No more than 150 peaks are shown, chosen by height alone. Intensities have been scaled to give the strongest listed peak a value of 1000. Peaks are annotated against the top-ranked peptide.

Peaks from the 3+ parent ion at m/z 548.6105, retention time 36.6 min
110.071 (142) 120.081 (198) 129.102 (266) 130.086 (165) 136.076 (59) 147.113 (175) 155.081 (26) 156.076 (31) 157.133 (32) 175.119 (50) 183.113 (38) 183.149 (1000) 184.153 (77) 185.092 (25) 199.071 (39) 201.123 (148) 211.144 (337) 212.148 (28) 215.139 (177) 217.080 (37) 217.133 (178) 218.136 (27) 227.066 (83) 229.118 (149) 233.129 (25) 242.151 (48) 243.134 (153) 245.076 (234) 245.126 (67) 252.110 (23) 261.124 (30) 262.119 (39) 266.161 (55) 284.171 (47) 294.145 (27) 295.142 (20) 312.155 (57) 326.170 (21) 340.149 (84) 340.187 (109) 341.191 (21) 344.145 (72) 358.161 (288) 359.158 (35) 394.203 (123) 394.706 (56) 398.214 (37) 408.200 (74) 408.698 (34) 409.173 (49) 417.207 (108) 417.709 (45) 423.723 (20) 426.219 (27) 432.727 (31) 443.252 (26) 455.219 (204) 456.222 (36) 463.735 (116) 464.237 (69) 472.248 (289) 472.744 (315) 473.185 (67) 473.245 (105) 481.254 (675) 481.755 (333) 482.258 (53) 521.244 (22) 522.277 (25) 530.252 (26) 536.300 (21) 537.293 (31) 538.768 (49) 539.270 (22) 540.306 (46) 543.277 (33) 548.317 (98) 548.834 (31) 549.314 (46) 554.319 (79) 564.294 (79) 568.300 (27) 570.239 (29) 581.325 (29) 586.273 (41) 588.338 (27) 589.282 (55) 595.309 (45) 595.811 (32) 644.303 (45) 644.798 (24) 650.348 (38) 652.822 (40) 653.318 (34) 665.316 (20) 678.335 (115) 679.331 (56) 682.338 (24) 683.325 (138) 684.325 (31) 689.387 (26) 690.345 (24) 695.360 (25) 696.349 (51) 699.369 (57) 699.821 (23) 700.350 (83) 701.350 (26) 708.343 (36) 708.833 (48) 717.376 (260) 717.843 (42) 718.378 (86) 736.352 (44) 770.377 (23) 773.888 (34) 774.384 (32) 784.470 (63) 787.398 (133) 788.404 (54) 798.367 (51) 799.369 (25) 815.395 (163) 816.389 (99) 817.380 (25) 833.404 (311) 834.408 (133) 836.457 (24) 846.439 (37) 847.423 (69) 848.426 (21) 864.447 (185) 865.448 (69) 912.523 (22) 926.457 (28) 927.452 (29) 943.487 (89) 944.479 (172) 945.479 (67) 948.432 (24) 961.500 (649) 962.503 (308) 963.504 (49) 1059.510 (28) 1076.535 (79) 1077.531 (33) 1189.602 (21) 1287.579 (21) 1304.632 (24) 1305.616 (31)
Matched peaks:
- 147.113: y(1) +K
- 284.171: y(2) +H
- 398.214: y(3) +N
- 554.319: y(4) +R
- 717.376: y(5) +Y
- 864.447: y(6) +F
- 432.727: y(6)^2
- 961.500: y(7) +P
- 481.254: y(7)^2
- 1076.535: y(8) +D
- 538.768: y(8)^2
- 1189.602: y(9) +L
- 595.309: y(9)^2
- 1304.632: y(10) +D
- 652.822: y(10)^2
- 773.888: y(12)^2 +LE
- 211.144: b(2) +PL
- 340.187: b(3) +E
- 568.300: b(5) +DL
- 683.325: b(6) +D
- 927.452: b(8) +PF
- 129.102: y(1)-H2O
- 130.086: y(1)-NH3
- 266.161: y(2)-H2O
- 537.293: y(4)-NH3
- 700.350: y(5)-NH3
- 847.423: y(6)-NH3
- 944.479: y(7)-NH3
- 472.744: y(7)-NH3^2
- 1059.510: y(8)-NH3
- 530.252: y(8)-NH3^2
- 644.303: y(10)-NH3^2
- 708.343: y(11)-H2O^2
- 708.833: y(11)-NH3^2
- 665.316: b(6)-H2O
- 183.149: a(2)
- 540.306: a(5)
- 201.123: int DL-CO
- 215.139: int LE-CO
- 227.066: int ED-H2O
- 229.118: int DL
- 243.134: int LE
- 245.076: int ED
- 252.110: int NH
- 326.170: int LDP
- 340.149: int LED-H2O
- 344.145: int DLD
- 358.161: int LED
- 473.185: int EDLD
- 564.294: int PFYR
- 678.335: int PFYRN
- 815.395: int PFYRNH
- 110.071: Imm-H
- 120.081: Imm-F
- 136.076: Imm-Y
- 184.153: a(2) isotope
- 212.148: b(2) isotope
- 341.191: b(3) isotope
- 473.245: y(7)-NH3^2 isotope
- 481.755: y(7)^2 isotope
- 482.258: y(7)^2 2nd isotope
- 539.270: y(8)^2 isotope
- 595.811: y(9)^2 isotope
- 644.798: y(10)-NH3^2 isotope
- 684.325: b(6) isotope
- 701.350: y(5)-NH3 isotope
- 718.378: y(5) isotope
- 774.384: y(12)^2 isotope
- 848.426: y(6)-NH3 isotope
- 865.448: y(6) isotope
- 945.479: y(7)-NH3 isotope
- 962.503: y(7) isotope
- 963.504: y(7) 2nd isotope
- 1077.531: y(8) isotope
Leading candidate: PLEDLDPFYRNHK
Probability correct: 99%
Precursor error: -0.4 ppm
Cleavages seen: 12 of 12
Precursor neutral mass: 1642.810 Da
Order not shown by the fragments: none

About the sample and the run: Experimental condition: run type: standard. Precursors were fragmented using HCD. No biological sample was used; the peptides were synthesised.